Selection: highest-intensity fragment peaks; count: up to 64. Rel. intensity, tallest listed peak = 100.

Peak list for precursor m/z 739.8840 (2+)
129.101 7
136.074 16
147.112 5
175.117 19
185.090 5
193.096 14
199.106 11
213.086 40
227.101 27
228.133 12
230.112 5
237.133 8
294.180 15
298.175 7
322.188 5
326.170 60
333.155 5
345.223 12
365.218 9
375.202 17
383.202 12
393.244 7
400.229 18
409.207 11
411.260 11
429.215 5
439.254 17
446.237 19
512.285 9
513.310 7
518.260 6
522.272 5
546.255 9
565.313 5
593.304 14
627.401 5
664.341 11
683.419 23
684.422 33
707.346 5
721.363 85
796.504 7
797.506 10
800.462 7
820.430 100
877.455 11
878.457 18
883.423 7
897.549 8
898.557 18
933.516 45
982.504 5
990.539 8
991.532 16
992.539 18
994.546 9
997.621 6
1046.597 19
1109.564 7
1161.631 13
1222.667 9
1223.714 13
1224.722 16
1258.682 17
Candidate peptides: {"GYPDLIVGAFGVDR": 0.99}
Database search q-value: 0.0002 | Protein match: Integrin alpha-V (ITGAV, P06756) | Position in protein: 448-461 | Taxon: Homo sapiens | Neutral mass: 1477.753 Da
Ions assigned:
175.12	y1
446.24	y4
593.30	y5
664.34	y6
721.36	y7
820.43	y8
933.52	y9
1046.60	y10
1161.63	y11
1258.68	y12
546.26	b5
193.10	a2
518.26	a5
228.13	VGA internal
326.17	PDL internal
333.16	GAFG internal
375.20	VGAF internal
439.25	PDLI internal
136.07	Imm-Y

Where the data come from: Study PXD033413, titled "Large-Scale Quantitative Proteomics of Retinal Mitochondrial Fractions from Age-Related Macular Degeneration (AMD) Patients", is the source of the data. This sample is of Homo sapiens origin. Recorded for this sample: material: retinal pigment epithelium, organelle-enriched fraction; clinical group: no AMD (Minnesota Grading System stage 1). Digestion was done with trypsin. Tandem mass spectra were obtained on Orbitrap Fusion Lumos.